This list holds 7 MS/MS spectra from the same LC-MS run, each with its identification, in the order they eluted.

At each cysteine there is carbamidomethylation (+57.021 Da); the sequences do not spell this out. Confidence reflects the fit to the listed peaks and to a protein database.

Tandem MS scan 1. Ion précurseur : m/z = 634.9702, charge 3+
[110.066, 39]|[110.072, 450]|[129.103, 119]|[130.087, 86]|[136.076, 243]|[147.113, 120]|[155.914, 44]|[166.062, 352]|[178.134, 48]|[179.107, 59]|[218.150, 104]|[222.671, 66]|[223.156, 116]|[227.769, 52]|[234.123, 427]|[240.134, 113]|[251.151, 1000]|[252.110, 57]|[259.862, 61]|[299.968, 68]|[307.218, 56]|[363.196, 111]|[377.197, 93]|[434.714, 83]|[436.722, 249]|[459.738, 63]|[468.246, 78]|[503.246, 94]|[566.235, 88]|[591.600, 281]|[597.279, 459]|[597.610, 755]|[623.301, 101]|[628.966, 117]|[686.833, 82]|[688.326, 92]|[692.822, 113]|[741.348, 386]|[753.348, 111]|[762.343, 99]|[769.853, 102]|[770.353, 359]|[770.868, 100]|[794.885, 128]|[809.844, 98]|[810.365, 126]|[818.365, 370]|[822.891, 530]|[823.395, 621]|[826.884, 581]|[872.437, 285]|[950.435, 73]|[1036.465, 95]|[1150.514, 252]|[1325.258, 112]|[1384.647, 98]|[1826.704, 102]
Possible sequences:
  IHNGPPHNSNFGYSYAK	0.99
Modified residues: none
Precursor error: +4.1 ppm
Order not fixed by the main ion series: I1-H2, P6-H7, S9-F11, G12-Y13, S14-Y15
Labelled peaks: 251.151 b_2; 826.884 y_15^2; 110.072 imm(H); 741.348 y_13^2; 818.365 y_7-NH3; 1150.514 y_10; 136.076 imm(Y); 147.113 y_1; 129.103 y_1-H2O; 628.966 parent-H2O^3; 223.156 a_2; 692.822 y_12^2; 218.150 y_2; 769.853 y_14^2; 1384.647 y_12; 1036.465 y_9; 377.197 b_7^2; 688.326 y_6; 130.087 y_1-NH3; 468.246 y_4; 252.110 int(HN)

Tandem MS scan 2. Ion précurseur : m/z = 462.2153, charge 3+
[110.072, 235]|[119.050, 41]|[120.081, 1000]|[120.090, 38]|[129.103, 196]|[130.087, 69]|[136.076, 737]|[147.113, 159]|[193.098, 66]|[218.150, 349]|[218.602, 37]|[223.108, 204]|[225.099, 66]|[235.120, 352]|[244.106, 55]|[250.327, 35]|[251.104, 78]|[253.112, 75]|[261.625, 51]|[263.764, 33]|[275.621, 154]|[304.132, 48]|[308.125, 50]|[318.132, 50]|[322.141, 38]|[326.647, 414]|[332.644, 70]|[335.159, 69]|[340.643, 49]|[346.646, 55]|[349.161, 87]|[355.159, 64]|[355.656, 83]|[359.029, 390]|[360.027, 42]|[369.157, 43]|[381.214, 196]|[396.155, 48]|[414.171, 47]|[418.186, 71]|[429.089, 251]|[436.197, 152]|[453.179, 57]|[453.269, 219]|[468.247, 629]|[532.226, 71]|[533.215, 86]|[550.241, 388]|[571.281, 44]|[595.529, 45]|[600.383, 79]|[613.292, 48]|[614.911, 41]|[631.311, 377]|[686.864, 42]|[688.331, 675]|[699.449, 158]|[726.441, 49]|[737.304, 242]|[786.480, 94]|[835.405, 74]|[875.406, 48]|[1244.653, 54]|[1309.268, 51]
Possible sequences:
  PHNSNFGYSYAK	0.99
Modified residues: none
Precursor error: +2.4 ppm
Order not fixed by the main ion series: P1-H2
Labelled peaks: 120.081 imm(F); 136.076 imm(Y); 688.331 y_6; 468.247 y_4; 550.241 b_5; 631.311 y_5; 235.120 b_2; 218.150 y_2; 737.304 b_7-NH3; 110.072 imm(H); 223.108 int(YS-CO); 381.214 y_3; 129.103 y_1-H2O; 147.113 y_1; 275.621 b_5^2; 436.197 b_4; 349.161 b_3; 533.215 b_5-NH3; 251.104 int(YS); 835.405 y_7; 418.186 b_4-H2O; 532.226 b_5-H2O; 130.087 y_1-NH3; 308.125 int(GYS); 340.643 b_6-NH3^2; 396.155 int(YSY-H2O); 304.132 int(SYA-H2O); 613.292 y_5-H2O; 414.171 int(YSY); 369.157 b_7-NH3^2; 322.141 int(SYA); 218.602 b_4^2

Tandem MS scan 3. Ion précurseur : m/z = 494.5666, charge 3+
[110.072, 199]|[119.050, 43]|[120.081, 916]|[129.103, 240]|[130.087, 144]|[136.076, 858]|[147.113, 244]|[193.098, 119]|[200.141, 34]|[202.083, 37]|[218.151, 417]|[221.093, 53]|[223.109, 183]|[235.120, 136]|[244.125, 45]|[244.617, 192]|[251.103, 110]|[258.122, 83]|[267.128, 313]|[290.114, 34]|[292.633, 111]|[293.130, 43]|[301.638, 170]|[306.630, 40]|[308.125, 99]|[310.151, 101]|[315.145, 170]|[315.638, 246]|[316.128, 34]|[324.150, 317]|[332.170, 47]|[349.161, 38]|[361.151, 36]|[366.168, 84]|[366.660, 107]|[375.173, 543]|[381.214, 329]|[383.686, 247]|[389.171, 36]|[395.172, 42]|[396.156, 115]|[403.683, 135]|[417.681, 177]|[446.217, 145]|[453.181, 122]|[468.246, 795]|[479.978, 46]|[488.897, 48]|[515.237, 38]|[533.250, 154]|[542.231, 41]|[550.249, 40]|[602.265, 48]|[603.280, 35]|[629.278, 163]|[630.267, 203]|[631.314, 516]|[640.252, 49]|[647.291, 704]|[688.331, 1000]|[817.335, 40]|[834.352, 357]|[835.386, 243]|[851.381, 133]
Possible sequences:
  PPHNSNFGYSYAK	0.99
Modified residues: none
Precursor error: +3.0 ppm
Order not fixed by the main ion series: P1-H3
Labelled peaks: 688.331 y_6; 120.081 imm(F); 136.076 imm(Y); 468.246 y_4; 647.291 b_6; 631.314 y_5; 218.151 y_2; 834.352 b_8-NH3; 381.214 y_3; 324.150 b_6^2; 267.128 b_5^2; 315.638 b_6-NH3^2; 147.113 y_1; 129.103 y_1-H2O; 630.267 b_6-NH3; 110.072 imm(H); 223.109 int(YS-CO); 417.681 b_8-NH3^2; 315.145 b_6-H2O^2; 629.278 b_6-H2O; 533.250 b_5; 446.217 b_4; 130.087 y_1-NH3; 235.120 int(PH); 851.381 b_8; 193.098 int(GY-CO); 251.103 int(YS); 308.125 int(GYS); 258.122 b_5-H2O^2; 221.093 int(GY); 332.170 b_3; 349.161 int(PHN); 515.237 b_5-H2O; 202.083 int(NS); 389.171 b_7-NH3^2; 290.114 int(GYS-H2O); 316.128 int(NSN); 200.141 y_2-H2O

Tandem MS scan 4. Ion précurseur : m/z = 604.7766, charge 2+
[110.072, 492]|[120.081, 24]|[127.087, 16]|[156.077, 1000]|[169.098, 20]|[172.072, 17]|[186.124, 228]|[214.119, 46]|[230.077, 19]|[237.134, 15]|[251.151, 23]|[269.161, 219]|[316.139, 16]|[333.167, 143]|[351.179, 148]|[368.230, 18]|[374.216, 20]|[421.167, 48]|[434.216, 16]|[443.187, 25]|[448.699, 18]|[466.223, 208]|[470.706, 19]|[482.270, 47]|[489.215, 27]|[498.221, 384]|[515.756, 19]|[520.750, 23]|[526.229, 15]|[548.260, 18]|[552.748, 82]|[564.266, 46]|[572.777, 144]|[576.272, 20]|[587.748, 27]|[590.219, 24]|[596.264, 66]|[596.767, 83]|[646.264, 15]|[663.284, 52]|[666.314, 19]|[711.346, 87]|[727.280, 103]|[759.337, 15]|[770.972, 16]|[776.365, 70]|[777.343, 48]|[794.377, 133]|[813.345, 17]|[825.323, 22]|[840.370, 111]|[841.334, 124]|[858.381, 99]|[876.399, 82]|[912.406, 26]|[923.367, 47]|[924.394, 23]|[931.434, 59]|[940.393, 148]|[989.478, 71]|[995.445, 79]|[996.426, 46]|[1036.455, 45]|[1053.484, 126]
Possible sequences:
  NVHM[Oxidation]NDNVLH	0.99
Modified residues: oxidation on M4
Precursor error: -1.5 ppm
Order not fixed by the main ion series: N1-V2, N5-D6
Labelled peaks: 156.077 y_1; 110.072 imm(H); 498.221 b_4; 186.124 a_2; 269.161 y_2; 940.393 b_8; 351.179 b_3; 572.777 parent-CH4SO^2; 333.167 b_3-H2O; 794.377 y_7-CH4SO; 1053.484 b_9; 841.334 b_7; 840.370 y_7-H2O; 727.280 b_6; 858.381 y_7; 711.346 y_6; 596.767 parent-NH3^2 iso1; 876.399 b_8-CH4SO; 995.445 y_8; 989.478 b_9-CH4SO; 596.264 parent-NH3^2; 663.284 b_6-CH4SO; 421.167 b_7^2; 482.270 y_4; 923.367 b_8-NH3; 214.119 b_2; 1036.455 b_9-NH3; 489.215 y_8-H2O^2; 912.406 a_8; 443.187 int(NDNV); 251.151 y_2-H2O; 470.706 b_8^2; 230.077 int(ND); 368.230 y_3; 548.260 b_5-CH4SO; 434.216 b_4-CH4SO; 237.134 int(VH)

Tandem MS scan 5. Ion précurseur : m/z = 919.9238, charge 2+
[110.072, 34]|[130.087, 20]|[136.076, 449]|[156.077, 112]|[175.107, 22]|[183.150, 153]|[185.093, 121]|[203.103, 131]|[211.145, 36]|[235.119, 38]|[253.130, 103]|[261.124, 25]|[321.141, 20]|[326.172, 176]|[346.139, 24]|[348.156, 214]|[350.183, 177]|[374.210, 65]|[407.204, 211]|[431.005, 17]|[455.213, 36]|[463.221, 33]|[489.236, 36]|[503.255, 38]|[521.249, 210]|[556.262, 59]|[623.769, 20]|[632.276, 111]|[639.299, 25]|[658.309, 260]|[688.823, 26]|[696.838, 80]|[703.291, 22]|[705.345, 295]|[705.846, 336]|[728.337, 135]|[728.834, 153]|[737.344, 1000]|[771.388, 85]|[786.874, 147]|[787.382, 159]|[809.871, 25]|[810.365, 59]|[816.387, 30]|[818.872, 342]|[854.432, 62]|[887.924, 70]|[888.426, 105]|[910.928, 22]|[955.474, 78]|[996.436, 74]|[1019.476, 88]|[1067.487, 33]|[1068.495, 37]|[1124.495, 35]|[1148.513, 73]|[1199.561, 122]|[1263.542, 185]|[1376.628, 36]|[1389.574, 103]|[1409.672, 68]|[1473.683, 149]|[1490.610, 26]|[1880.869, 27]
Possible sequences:
  TTYPIDETM[Oxidation]IHNGPPH	0.99
Modified residues: oxidation on M9
Precursor error: +1.4 ppm
Order not fixed by the main ion series: T8-M9
Labelled peaks: 737.344 y_13^2; 136.076 imm(Y); 818.872 y_14^2; 705.846 y_13-CH4SO^2 iso1; 705.345 y_13-CH4SO^2; 658.309 y_6; 348.156 b_3-H2O; 407.204 y_4; 521.249 y_5; 1263.542 y_11; 350.183 y_3; 326.172 int(PID); 787.382 y_14-CH4SO^2 iso1; 728.834 y_13-NH3^2; 183.150 int(PI-CO); 1473.683 y_13; 786.874 y_14-CH4SO^2; 728.337 y_13-H2O^2; 203.103 b_2; 185.093 b_2-H2O; 156.077 y_1; 632.276 y_11^2; 888.426 parent-CH4SO^2 iso1; 253.130 y_2; 1019.476 y_9; 771.388 y_7; 955.474 y_9-CH4SO; 1148.513 y_10; 887.924 parent-CH4SO^2; 374.210 int(YPI); 854.432 y_8-CH4SO; 810.365 y_14-NH3^2; 556.262 int(PIDET); 235.119 y_2-H2O; 1376.628 y_12; 211.145 int(PI); 489.236 int(YPID); 455.213 int(PIDE); 110.072 imm(H); 463.221 b_4; 688.823 y_12^2; 809.871 y_14-H2O^2; 261.124 int(YP); 175.107 a_2; 910.928 parent-H2O^2; 623.769 y_11-NH3^2

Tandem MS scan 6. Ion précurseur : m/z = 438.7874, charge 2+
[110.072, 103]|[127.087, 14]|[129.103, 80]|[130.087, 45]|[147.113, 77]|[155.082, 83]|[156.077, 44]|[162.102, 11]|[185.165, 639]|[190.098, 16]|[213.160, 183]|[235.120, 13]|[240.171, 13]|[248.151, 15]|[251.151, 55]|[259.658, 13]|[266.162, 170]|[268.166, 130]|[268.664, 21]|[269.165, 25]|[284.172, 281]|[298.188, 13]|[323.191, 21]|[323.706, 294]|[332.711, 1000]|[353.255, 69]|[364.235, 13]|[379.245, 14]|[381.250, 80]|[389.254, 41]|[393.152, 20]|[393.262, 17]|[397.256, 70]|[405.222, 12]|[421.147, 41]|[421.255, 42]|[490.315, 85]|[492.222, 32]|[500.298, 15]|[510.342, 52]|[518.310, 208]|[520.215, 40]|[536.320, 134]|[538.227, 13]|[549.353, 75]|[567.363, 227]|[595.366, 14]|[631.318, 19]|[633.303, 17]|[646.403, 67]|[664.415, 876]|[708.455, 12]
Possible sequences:
  VLPGLIHK	0.99
Modified residues: none
Precursor error: +1.1 ppm
Order not fixed by the main ion series: none
Labelled peaks: 332.711 y_6^2; 664.415 y_6; 185.165 a_2; 284.172 y_2; 567.363 y_5; 518.310 int(PGLIH); 213.160 b_2; 266.162 y_2-H2O; 268.166 int(LPG); 110.072 imm(H); 155.082 int(PG); 381.250 int(LPGL); 129.103 y_1-H2O; 147.113 y_1; 397.256 y_3; 251.151 int(IH); 510.342 y_4; 130.087 y_1-NH3; 421.255 int(GLIH); 389.254 y_7^2; 379.245 y_3-H2O; 127.087 int(PG-CO); 364.235 int(LIH)

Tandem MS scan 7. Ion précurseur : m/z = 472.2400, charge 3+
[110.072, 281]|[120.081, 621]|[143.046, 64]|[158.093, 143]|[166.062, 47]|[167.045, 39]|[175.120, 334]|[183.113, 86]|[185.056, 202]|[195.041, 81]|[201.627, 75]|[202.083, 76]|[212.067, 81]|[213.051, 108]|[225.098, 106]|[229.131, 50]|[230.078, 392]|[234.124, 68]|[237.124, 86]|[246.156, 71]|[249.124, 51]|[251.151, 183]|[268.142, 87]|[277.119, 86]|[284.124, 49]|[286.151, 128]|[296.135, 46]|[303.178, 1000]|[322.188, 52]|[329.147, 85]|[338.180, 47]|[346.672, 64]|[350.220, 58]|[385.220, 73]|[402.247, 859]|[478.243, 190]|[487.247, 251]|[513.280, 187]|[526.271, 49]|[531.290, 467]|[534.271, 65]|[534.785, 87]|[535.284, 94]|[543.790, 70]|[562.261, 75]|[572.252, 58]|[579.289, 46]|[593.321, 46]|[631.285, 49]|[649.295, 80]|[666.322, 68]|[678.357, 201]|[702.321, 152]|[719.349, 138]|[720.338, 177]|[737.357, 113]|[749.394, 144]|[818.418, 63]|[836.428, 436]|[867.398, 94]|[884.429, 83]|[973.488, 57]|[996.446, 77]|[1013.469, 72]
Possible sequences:
  DNVLHSAFEVGAR	0.99
Modified residues: none
Precursor error: -1.3 ppm
Order not fixed by the main ion series: D1-N2
Labelled peaks: 303.178 y_3; 402.247 y_4; 120.081 imm(F); 531.290 y_5; 836.428 y_8; 230.078 b_2; 175.120 y_1; 110.072 imm(H); 487.247 y_9^2; 678.357 y_6; 478.243 y_9-H2O^2; 513.280 y_5-H2O; 251.151 int(LH); 720.338 b_7-NH3; 749.394 y_7; 158.093 y_1-NH3; 719.349 b_7-H2O; 286.151 y_3-NH3; 737.357 b_7; 213.051 b_2-NH3; 225.098 int(HS); 535.284 y_10-H2O^2 iso1; 867.398 b_8-NH3; 534.785 y_10-H2O^2; 277.119 int(FE); 329.147 b_3; 884.429 b_8; 212.067 b_2-H2O; 649.295 b_6-NH3; 996.446 b_9-NH3; 202.083 a_2; 562.261 b_5-NH3; 201.627 y_4^2; 385.220 y_4-NH3; 1013.469 b_9; 246.156 y_2; 543.790 y_10^2; 666.322 b_6; 818.418 y_8-H2O; 350.220 int(VLH); 973.488 y_9; 249.124 int(FE-CO); 229.131 y_2-NH3; 338.180 int(LHS); 296.135 int(HSA); 593.321 y_11^2; 579.289 b_5

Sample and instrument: Species sampled: Homo sapiens. The method of fragmentation was HCD.